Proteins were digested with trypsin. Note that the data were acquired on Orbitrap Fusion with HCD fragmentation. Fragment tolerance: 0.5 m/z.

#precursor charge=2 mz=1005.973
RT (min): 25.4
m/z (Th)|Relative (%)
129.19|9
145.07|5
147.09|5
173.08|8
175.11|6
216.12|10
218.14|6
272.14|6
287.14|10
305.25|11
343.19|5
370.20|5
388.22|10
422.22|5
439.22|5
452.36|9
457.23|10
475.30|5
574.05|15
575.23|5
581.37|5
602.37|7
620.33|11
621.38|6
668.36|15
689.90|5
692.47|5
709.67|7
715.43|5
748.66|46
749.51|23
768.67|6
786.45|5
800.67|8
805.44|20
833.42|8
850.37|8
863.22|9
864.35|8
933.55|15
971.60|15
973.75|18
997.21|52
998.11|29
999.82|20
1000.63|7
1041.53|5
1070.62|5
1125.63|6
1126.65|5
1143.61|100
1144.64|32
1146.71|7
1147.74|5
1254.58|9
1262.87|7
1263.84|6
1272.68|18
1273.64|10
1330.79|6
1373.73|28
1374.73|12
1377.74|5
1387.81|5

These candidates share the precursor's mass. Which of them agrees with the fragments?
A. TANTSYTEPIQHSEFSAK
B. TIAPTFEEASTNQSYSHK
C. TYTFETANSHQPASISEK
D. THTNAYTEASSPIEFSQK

TANTSYTEPIQHSEFSAK, listed as A.

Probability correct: 0.99
Peak assignments:
m/z 129.19: y1-H2O
m/z 145.07: a2
m/z 147.09: y1
m/z 173.08: b2
m/z 218.14: y2
m/z 287.14: b3
m/z 305.25: y3
m/z 370.20: b4-H2O
m/z 388.22: b4
m/z 452.36: y4
m/z 457.23: b5-H2O
m/z 475.30: b5
m/z 581.37: y5
m/z 620.33: b6-H2O
m/z 668.36: y6
m/z 805.44: y7
m/z 850.37: b8-H2O
m/z 863.22: y15 2+
m/z 933.55: y8
m/z 997.21: p-H2O 2+
m/z 1125.63: y10-H2O
m/z 1143.61: y10
m/z 1144.64: y10 iso1
m/z 1254.58: y11-H2O
m/z 1272.68: y11
m/z 1273.64: y11 iso1
m/z 1373.73: y12
m/z 1374.73: y12 iso1